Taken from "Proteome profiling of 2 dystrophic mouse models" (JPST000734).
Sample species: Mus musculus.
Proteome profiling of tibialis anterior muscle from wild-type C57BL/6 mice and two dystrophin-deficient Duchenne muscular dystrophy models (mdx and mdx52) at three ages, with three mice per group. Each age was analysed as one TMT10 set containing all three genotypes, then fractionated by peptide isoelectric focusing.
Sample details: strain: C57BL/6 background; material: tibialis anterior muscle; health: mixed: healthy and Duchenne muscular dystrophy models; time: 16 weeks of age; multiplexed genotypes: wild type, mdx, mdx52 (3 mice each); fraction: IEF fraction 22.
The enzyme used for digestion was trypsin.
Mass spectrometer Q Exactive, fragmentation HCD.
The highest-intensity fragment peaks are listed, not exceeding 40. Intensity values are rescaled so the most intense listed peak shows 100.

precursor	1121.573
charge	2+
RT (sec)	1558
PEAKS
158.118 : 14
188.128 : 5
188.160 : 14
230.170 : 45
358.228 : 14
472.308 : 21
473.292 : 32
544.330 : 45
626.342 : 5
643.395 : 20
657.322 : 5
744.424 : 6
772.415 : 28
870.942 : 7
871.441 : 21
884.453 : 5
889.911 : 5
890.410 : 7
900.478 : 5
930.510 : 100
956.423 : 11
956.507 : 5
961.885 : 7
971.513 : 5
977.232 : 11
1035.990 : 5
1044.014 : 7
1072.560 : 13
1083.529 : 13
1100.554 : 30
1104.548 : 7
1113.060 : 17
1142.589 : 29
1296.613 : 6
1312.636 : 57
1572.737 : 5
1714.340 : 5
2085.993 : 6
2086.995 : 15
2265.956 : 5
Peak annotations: 473.29 (y2), 544.33 (y3), 643.40 (y4), 930.51 (y7), 1142.59 (y9), 358.23 (b1), 772.42 (b4), 900.48 (b5), 971.51 (b6), 1100.55 (b7), 1312.64 (b9), 626.34 (b3-NH3), 1083.53 (b7-NH3), 744.42 (a4), 1072.56 (a7), 1113.06 (parent-NH3(2+)), 230.17 (whole tag)
Sequence: (tmt)-QREEQAEPDGTEVAD(-h2o)K(tmt)
Estimated probability: 0.90
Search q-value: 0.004; Observed mass: 2241.131 Da